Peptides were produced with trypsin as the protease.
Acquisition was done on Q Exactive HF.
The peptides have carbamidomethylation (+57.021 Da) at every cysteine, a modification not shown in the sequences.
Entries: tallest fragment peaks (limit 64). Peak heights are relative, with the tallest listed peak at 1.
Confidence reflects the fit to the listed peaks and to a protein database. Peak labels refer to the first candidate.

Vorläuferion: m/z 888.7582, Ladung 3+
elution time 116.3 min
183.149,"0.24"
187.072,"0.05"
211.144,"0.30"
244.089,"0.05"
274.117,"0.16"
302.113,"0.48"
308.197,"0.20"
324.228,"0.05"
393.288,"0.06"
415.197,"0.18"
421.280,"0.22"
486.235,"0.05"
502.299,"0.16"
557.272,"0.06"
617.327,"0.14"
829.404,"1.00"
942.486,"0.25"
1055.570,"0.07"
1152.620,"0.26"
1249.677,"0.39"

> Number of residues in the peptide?
23 residues.

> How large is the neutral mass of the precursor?
2663.253 Da, i.e. (m/z − 1.00728) × 3.

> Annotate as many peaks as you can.
502.299 is y4 | 617.327 is y5 | 829.404 is y7 | 942.486 is y8 | 1055.570 is y9 | 1152.620 is y10 | 1249.677 is y11 | 302.113 is b2 | 415.197 is b3 | 486.235 is b4 | 557.272 is b5 | 274.117 is a2 | 183.149 is PL-CO internal | 187.072 is EG internal | 211.144 is PL internal | 308.197 is PPL internal | 324.228 is PLL internal | 421.280 is PPLL internal

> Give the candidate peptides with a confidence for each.
DWLAANWDQEGEPPLLPDDVVER
Match confidence: high, 99%

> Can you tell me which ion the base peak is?
The signal at m/z 829.404 corresponds to y7, namely the last 7 residues (PDDVVER), charge 1+.

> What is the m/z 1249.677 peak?
m/z 1249.677 is identified as y11, representing the last 11 residues (PPLLPDDVVER), charge 1+.

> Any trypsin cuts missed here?
There are none.

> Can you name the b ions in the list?
b2, b3, b4 and b5.